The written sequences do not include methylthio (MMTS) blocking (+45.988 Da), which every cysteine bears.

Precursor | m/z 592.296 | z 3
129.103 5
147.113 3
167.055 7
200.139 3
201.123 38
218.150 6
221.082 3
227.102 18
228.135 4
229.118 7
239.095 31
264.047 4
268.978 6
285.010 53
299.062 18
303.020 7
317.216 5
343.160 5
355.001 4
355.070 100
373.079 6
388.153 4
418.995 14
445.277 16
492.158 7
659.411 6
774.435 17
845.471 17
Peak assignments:
y1	147.113
y2	218.150
y3	317.216
y5	445.277
y7	659.411
y8	774.435
y9	845.471
b2	229.118
b3	343.160
b4	492.158
y1-18	129.103
y2-18	200.139
a2	201.123
internal GAV	228.135
Call: DLNCVPEIADTLGAVAK - confident
Modified residues: only the fixed ones; Formula: C75H127N19O26S2; Monoisotopic mass: 1773.8641 Da; Matched intensity: 33%; Backbone bonds with an ion: 10 of 16; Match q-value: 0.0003; Organism: Homo sapiens; Measured neutral mass: 1773.866 Da

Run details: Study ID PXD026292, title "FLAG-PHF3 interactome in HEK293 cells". In terms of species, the sample is from Homo sapiens. Sample details: strain: HEK293T; material: cells (anti-FLAG immunoprecipitate); treatment: empty vector control; time: 48 h after transfection; extract: glycine eluate, trypsin digest. enzyme=trypsin. Instrument = Q Exactive; fragmentation = HCD.